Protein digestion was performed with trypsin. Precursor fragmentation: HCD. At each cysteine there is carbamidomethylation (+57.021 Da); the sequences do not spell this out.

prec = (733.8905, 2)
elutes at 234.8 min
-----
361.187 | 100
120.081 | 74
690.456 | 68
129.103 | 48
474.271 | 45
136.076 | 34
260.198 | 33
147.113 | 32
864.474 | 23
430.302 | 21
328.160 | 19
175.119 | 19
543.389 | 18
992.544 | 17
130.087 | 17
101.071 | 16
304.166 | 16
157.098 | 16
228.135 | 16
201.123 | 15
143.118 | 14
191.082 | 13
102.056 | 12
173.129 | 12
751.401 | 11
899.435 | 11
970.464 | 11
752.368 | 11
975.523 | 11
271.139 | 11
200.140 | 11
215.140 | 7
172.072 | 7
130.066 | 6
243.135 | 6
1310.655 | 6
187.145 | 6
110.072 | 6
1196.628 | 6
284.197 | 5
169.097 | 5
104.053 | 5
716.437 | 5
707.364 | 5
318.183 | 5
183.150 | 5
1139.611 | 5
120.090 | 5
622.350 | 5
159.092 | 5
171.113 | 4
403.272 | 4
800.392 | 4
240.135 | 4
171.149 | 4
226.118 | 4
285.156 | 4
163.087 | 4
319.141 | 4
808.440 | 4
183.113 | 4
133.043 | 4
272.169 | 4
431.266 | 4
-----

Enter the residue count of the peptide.
The peptide is 12 residues long.

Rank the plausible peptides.
1. [Carbamyl]-LNGFQLENFTLK	99%

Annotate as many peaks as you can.
immonium F = 120.081 | a1 = 129.103 | y2 = 260.198 | y1 = 147.113 | y7 = 864.474 | b3 = 328.160 | y8 = 992.544 | y1-NH3 = 130.087 | immonium Q = 101.071 | b1 = 157.098 | immonium E = 102.056 | y6 = 751.401 | y8-NH3 = 975.523 | b2 = 271.139 | y11 = 1310.655 | y10 = 1196.628 | y9 = 1139.611 | y5 = 622.350 | int(NGF) = 319.141

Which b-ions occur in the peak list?
b1, b2 and b3.

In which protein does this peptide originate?
Insulin-like growth factor 2 mRNA-binding protein 3 (IGF2BP3, O00425), residues 139 to 150.

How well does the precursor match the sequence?
Calculation gives m/z 733.8855, hence an error of +6.8 ppm.